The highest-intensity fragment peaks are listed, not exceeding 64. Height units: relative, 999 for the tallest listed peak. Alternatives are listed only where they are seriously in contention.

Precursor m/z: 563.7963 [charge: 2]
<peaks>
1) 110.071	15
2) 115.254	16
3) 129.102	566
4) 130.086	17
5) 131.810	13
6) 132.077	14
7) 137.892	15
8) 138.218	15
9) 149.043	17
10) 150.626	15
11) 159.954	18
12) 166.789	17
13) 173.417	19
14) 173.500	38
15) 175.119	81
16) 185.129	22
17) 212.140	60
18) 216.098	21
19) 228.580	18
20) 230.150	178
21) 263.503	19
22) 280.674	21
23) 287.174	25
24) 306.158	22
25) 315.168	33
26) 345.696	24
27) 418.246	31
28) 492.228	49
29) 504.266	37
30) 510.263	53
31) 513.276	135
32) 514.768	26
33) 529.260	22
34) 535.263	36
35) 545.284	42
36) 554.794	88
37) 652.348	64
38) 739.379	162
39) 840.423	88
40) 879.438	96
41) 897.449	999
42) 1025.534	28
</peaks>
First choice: TKGTSSFGK[+58.0055]R
Est. probability: 75%
Measured neutral mass: 1125.578 Da
Annotation:
mz,ion
897.449,y8
230.150,b2
739.379,y6
513.276,y9^2+
879.438,y8-H2O
840.423,y7
554.794,prec-H2O^2+
175.119,y1
652.348,y5
212.140,b2-H2O
504.266,y9-H2O^2+
418.246,y3
1025.534,y9
287.174,b3

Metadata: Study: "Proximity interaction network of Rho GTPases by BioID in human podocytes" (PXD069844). Sample species: Homo sapiens. Digestion protease: trypsin. Spectra from Orbitrap Fusion.